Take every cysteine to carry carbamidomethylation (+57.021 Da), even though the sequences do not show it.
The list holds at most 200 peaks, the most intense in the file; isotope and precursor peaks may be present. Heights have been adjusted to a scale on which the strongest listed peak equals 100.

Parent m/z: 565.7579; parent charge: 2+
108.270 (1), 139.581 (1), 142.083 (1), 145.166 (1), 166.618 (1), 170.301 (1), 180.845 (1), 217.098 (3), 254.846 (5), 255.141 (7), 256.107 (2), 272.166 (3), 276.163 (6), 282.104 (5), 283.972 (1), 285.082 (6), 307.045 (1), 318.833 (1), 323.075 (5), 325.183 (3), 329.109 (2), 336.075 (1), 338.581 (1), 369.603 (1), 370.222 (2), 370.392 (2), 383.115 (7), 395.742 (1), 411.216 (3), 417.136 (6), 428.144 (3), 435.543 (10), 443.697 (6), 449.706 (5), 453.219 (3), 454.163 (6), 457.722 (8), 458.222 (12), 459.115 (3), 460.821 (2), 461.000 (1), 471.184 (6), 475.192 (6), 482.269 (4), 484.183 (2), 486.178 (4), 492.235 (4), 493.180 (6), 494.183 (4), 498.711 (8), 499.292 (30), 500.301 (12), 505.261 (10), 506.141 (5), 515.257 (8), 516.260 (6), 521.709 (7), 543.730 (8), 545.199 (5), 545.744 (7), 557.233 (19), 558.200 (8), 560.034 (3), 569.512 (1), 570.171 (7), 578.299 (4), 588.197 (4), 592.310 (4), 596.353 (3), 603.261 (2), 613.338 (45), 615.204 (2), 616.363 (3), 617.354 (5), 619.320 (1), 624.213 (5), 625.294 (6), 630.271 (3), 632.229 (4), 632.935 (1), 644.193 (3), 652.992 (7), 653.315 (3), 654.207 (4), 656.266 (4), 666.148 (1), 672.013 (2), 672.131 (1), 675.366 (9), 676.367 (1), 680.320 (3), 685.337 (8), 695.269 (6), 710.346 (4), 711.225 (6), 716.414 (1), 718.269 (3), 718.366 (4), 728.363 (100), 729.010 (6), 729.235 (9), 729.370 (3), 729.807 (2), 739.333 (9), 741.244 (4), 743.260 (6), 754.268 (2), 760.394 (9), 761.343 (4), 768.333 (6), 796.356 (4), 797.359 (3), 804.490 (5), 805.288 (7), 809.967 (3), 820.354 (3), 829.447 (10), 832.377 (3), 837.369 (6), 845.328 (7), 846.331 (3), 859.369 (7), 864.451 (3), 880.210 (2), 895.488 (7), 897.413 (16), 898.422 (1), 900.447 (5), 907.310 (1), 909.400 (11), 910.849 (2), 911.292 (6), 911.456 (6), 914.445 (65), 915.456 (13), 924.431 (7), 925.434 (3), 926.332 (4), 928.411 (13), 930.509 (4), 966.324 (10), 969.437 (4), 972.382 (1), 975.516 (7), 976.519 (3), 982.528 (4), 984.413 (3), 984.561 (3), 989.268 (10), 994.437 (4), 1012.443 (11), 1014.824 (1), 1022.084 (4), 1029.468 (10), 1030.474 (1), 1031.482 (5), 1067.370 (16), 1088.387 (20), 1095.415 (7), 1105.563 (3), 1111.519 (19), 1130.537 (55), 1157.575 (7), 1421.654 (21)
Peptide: TDWDNGGLPR
Reliability: 99%
Calculated monoisotopic mass: 1129.5152 Da
Bond coverage: 6 of 9
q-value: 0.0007
From protein: Acyl-CoA dehydrogenase NM domain-like protein (PDIGIT_LOCUS4010, A0A9W4U7N9)
Residues: 50-59
Neutral mass: 1129.501 Da
Residues whose order the peaks leave open: G6-L8, P9-R10
Fragment matches: 255.141 y2-NH3+, 272.166 y2+, 325.183 GGLP internal, 417.136 DWD internal, 457.722 y8++, 482.269 y5-NH3+, 499.292 y5+, 613.338 y6+, 615.204 b5-NH3+, 632.229 b5+, 710.346 y7-H2O+, 728.363 y7+, 729.235 b7-NH3+, 729.370 y7+ isotope, 859.369 b8+, 897.413 y8-NH3+, 898.422 y8-NH3+ isotope, 914.445 y8+, 915.456 y8+ isotope, 1012.443 y9-NH3+, 1029.468 y9+, 1030.474 y9+ isotope

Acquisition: This one is from Periconia digitata. Experimental condition: strain: Y3 (CNCM I-4278); material: mycelium. Digestion protease: trypsin. Recorded on timsTOF Pro.